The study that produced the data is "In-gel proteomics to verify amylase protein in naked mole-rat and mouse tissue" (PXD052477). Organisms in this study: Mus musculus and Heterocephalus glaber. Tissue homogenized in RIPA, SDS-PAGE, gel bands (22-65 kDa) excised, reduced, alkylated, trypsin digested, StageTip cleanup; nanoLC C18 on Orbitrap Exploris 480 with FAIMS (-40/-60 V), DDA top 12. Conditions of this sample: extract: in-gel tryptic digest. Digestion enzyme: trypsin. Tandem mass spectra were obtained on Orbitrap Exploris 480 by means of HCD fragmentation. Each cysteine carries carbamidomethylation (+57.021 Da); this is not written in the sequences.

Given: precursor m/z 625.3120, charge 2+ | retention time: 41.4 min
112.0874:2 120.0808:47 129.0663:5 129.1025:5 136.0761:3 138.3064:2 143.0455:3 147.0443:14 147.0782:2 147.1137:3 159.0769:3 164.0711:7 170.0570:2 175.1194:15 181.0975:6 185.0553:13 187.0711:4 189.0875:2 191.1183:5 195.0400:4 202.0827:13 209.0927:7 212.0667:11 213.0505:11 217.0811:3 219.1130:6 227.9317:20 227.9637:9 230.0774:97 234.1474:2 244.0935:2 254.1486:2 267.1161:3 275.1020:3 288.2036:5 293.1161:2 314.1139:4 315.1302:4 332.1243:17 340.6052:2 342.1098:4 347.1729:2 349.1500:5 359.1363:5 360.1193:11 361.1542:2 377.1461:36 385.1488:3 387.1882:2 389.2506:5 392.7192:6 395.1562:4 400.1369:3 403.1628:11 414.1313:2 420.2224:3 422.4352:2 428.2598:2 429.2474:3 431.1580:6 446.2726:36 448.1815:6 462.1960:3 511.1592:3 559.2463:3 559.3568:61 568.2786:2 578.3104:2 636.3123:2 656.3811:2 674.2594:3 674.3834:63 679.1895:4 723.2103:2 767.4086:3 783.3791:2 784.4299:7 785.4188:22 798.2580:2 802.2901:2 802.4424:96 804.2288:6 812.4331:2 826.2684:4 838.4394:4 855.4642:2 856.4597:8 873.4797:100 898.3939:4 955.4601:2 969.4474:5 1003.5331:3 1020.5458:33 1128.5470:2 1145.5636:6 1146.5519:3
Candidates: {"DNFAQDLGTLR": "99%"}
Elemental formula: C53H84N16O19; Theoretical neutral mass: 1248.6099 Da; Share of listed intensity explained: 74%; Cleavages seen: 9 of 10; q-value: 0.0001; Protein match: Glial fibrillary acidic protein (Gfap, P03995); Position in protein: 139-149
Assignments: 175.12 y1; 288.20 y2; 389.25 y3; 446.27 y4; 559.36 y5; 674.38 y6; 802.44 y7; 873.48 y8; 1020.55 y9; 230.08 b2; 377.15 b3; 448.18 b4; 428.26 y4-H2O; 429.25 y4-NH3; 784.43 y7-H2O; 785.42 y7-NH3; 392.72 y7-H2O(2+); 855.46 y8-H2O; 856.46 y8-NH3; 212.07 b2-H2O; 213.05 b2-NH3; 359.14 b3-H2O; 360.12 b3-NH3; 431.16 b4-NH3; 202.08 a2; 349.15 a3; 159.08 internal-GT; 191.12 internal-FA-CO; 219.11 internal-FA; 244.09 internal-QD; 315.13 internal-AQD; 347.17 internal-FAQ; 387.19 internal-DLGT; 462.20 internal-FAQD; 112.09 immonium R-NH3; 120.08 immonium F